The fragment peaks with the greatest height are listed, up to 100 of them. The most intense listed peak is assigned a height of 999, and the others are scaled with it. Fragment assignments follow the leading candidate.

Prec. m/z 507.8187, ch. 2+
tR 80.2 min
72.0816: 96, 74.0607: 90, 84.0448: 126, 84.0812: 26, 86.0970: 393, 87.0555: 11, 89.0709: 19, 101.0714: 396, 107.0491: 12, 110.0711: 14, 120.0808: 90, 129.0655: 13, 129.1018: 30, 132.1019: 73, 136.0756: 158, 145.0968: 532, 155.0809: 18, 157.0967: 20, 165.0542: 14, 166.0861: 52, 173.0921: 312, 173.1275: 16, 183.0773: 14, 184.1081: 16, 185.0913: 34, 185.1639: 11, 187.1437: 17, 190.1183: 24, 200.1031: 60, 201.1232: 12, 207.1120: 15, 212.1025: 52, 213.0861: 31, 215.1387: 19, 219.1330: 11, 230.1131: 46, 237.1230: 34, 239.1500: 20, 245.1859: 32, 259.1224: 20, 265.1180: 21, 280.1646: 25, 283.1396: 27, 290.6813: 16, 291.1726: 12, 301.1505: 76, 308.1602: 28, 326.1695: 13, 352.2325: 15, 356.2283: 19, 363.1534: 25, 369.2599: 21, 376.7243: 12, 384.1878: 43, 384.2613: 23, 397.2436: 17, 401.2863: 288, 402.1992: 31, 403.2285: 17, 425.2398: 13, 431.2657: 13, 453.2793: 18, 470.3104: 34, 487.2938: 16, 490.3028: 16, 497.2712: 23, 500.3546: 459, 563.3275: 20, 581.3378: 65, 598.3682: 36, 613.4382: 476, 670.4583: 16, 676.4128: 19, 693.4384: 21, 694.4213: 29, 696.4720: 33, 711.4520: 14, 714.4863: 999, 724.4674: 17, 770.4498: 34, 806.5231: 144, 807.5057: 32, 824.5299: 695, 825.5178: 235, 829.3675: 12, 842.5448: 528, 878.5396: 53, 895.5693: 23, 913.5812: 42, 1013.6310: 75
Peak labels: [(72.0816, "immonium V"), (74.0607, "a1"), (84.0448, "immonium Q-NH3"), (86.0970, "immonium L/I"), (101.0714, "immonium Q"), (132.1019, "y1"), (145.0968, "a2"), (155.0809, "b2-H2O"), (173.0921, "b2"), (187.1437, "internal TL-CO"), (200.1031, "internal AQ"), (212.1025, "internal QT-H2O"), (215.1387, "internal TL"), (230.1131, "internal QT"), (245.1859, "y2"), (283.1396, "b3-H2O"), (301.1505, "b3"), (369.2599, "internal LVR"), (376.7243, "b7-H2O²⁺"), (384.1878, "b4-H2O"), (384.2613, "y3-NH3"), (401.2863, "y3"), (402.1992, "b4"), (470.3104, "internal TLVR"), (497.2712, "b5-H2O"), (500.3546, "y4"), (613.4382, "y5"), (696.4720, "y6-H2O"), (714.4863, "y6"), (770.4498, "b7"), (824.5299, "y7-H2O"), (825.5178, "y7-NH3"), (842.5448, "y7"), (895.5693, "y8-H2O"), (913.5812, "y8")]
ID: TAQTLVRIL, near certain
Modifications: none
Theoretical neutral mass: 1013.6233 Da
Share of listed intensity explained: 80%
Bonds covered: 8 of 8
From protein: Interleukin enhancer-binding factor 2 (ILF2, Q12905)
Location: 313-321
Observed mass: 1013.623 Da
Residues whose order the peaks leave open: none

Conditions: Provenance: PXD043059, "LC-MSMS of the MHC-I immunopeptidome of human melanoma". The biological material was derived from Homo sapiens. Experimental condition: extract: MHC class I immunoprecipitated peptides. A protease was not used on the sample before the peptides were measured. The instrument was orbitrap.